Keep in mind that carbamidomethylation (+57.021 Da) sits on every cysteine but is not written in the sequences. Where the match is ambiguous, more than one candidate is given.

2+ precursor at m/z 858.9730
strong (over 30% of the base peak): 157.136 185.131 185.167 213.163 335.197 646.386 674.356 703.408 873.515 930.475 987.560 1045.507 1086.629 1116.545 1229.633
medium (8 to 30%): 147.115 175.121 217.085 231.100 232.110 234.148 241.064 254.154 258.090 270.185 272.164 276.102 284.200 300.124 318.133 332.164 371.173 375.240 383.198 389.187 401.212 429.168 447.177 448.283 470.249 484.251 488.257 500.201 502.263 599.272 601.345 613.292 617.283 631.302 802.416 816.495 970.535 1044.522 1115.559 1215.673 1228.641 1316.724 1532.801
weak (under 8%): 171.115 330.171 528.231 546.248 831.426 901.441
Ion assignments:
m/z 147.115: y_1
m/z 234.148: y_2
m/z 335.197: y_3
m/z 448.283: y_4
m/z 646.386: y_6
m/z 703.408: y_7
m/z 816.495: y_8
m/z 873.515: y_9
m/z 987.560: y_10
m/z 1086.629: y_11
m/z 1215.673: y_12
m/z 1316.724: y_13
m/z 1532.801: y_15
m/z 185.131: b_2
m/z 272.164: b_3
m/z 401.212: b_4
m/z 631.302: b_6
m/z 901.441: b_9
m/z 970.535: y_10-NH3
m/z 254.154: b_3-H2O
m/z 383.198: b_4-H2O
m/z 484.251: b_5-H2O
m/z 613.292: b_6-H2O
m/z 157.136: a_2
m/z 171.115: int GL
m/z 217.085: int SE
m/z 231.100: int ET
m/z 300.124: int SET-H2O
m/z 318.133: int SET
m/z 330.171: int ISE
m/z 447.177: int SETE
Top candidate: AISETEVNGLGPTITSK
Estimated confidence: 0.90
Mods: none; Molecular formula: C73H125N19O28; Monoisotopic mass: 1715.8941 Da; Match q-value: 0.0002; Protein: Tagatose-6-phosphate kinase (pfkB, A0AAW9JNJ3); Protein's organism: Carnobacterium maltaromaticum; Stretches of unproven order: A1-I2, P12-T13

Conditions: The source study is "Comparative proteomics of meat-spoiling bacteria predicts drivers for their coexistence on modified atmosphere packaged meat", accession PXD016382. The sample: material: bacterial cells; medium: meat simulation medium; time: exponential growth phase. Peptides were generated by digestion with trypsin. Spectra from Q Exactive HF-X, fragmentation method HCD.